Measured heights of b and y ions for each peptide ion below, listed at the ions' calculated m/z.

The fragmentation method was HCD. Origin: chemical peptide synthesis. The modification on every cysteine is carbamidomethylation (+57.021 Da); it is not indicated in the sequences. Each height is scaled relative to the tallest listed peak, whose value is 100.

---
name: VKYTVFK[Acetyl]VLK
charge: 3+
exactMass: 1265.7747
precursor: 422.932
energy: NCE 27
Mz: [147.113, 180.136, 228.171, 260.197, 265.189, 338.723, 359.265, 391.234, 454.766, 492.282, 529.371, 584.360, 591.350, 676.439, 738.419, 775.508, 876.555, 908.524, 1007.592, 1039.619]
ab: [22, 2, 5, 24, 8, 35, 30, 3, 2, 25, 68, 13, 20, 100, 3, 8, 5, 5, 3, 3]
annotation: ["y1", "y3^2", "b2", "y2", "y4^2", "y5^2", "y3", "b3", "b7^2", "b4", "y4", "y9^2", "b5", "y5", "b6", "y6", "y7", "b7", "b8", "y8"]

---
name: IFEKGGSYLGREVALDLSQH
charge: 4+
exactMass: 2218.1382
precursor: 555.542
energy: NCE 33
Mz: [156.077, 242.629, 261.160, 284.135, 371.167, 390.202, 446.566, 484.251, 575.319, 599.278, 610.655, 612.820, 632.340, 653.669, 669.362, 702.692, 712.362, 718.880, 719.372, 750.894, 754.399, 783.400, 794.410, 822.921, 851.431, 868.454, 882.436, 915.479]
ab: [100, 1, 8, 4, 20, 2, 1, 16, 3, 19, 12, 14, 1, 2, 14, 13, 5, 8, 9, 2, 15, 4, 1, 2, 14, 8, 4, 5]
annotation: ["y1", "y4^2", "b2", "y2", "y3", "b3", "b12^3", "y4", "b5", "y5", "y17^3", "y11^2", "b6", "y18^3", "y12^2", "y19^3", "y6", "b13^2", "b7", "y13^2", "b14^2", "y7", "y14^2", "y15^2", "y16^2", "b16^2", "b8", "y17^2"]

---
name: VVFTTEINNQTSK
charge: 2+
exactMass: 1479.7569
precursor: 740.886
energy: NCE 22
Mz: [147.113, 199.144, 234.145, 335.193, 346.213, 447.260, 463.251, 517.759, 548.308, 568.283, 577.294, 641.817, 677.350, 691.337, 790.435, 804.421, 904.477, 933.464, 1018.520, 1034.511, 1135.559, 1146.579, 1247.627, 1282.627]
ab: [3, 46, 10, 12, 18, 13, 5, 7, 5, 5, 11, 100, 13, 45, 10, 37, 3, 34, 2, 38, 38, 5, 4, 51]
annotation: ["y1", "b2", "y2", "y3", "b3", "b4", "y4", "y9^2", "b5", "y10^2", "y5", "y11^2", "b6", "y6", "b7", "y7", "b8", "y8", "b9", "y9", "y10", "b10", "b11", "y11"]

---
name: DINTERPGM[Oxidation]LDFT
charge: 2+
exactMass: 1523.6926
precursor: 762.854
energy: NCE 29
Mz: [120.066, 229.118, 267.134, 343.161, 382.161, 444.209, 495.245, 515.735, 572.277, 573.251, 629.790, 642.280, 648.798, 703.324, 729.353, 796.355, 826.405, 883.427, 952.456, 1030.462, 1081.498, 1143.546, 1182.546, 1258.573, 1296.589, 1405.642]
ab: [19, 100, 100, 41, 4, 21, 4, 25, 5, 4, 8, 1, 3, 8, 96, 31, 2, 4, 24, 65, 18, 21, 25, 78, 30, 4]
annotation: ["y1", "b2", "y2", "b3", "y3", "b4", "y4", "b9^2", "b10^2", "b5", "b11^2", "y5", "y11^2", "b12^2", "b6", "y7", "b7", "b8", "y8", "b9", "y9", "b10", "y10", "b11", "y11", "b12"]

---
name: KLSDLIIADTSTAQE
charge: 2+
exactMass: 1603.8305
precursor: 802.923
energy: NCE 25
Mz: [148.060, 242.186, 276.119, 329.218, 347.156, 427.771, 444.245, 448.204, 485.284, 535.236, 535.808, 557.329, 579.324, 629.848, 636.284, 665.367, 670.413, 729.396, 751.310, 783.497, 822.348, 854.535, 935.432, 969.562, 1048.516, 1070.609, 1157.641, 1258.689, 1329.726, 1457.785]
ab: [8, 4, 100, 4, 30, 1, 9, 15, 4, 11, 20, 22, 2, 3, 11, 6, 88, 7, 10, 89, 26, 37, 23, 23, 3, 19, 18, 21, 51, 3]
annotation: ["y1", "b2", "y2", "b3", "y3", "b8^2", "b4", "y4", "b9^2", "y5", "b10^2", "b5", "b11^2", "b12^2", "y6", "b13^2", "b6", "b14^2", "y7", "b7", "y8", "b8", "y9", "b9", "y10", "b10", "b11", "b12", "b13", "b14"]